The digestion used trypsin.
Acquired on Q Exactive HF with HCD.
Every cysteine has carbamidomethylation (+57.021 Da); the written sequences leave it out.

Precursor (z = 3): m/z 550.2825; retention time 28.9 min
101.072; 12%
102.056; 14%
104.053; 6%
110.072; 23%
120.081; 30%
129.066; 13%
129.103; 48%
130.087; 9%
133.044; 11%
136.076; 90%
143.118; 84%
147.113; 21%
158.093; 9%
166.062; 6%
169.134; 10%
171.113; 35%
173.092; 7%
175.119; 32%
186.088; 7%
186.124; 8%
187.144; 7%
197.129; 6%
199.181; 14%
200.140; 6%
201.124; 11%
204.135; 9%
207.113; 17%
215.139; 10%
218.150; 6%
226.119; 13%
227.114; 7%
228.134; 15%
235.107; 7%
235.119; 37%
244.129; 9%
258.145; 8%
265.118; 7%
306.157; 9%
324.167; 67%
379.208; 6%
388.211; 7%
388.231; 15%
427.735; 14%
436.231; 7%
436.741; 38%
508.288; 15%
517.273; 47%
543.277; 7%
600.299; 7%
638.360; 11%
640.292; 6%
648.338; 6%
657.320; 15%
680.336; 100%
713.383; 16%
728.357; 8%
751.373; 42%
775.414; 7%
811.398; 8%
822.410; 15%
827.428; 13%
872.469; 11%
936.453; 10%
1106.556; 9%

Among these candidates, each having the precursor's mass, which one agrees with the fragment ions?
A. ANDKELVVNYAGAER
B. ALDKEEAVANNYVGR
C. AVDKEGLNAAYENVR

Select C (AVDKEGLNAAYENVR).

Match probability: 99%
Peak identities:
immonium E	102.056
immonium Y	136.076
a2	143.118
y1-NH3	158.093
b2	171.113
y1	175.119
internal NA	186.088
internal LN-CO	200.140
internal AY-CO	207.113
internal LN	228.134
internal AY	235.107
internal DK	244.129
a3	258.145
y3	388.231
y4	517.273
b5	543.277
b6	600.299
y5	680.336
b7	713.383
y6	751.373
y7	822.410
b8	827.428
y8	936.453
y10	1106.556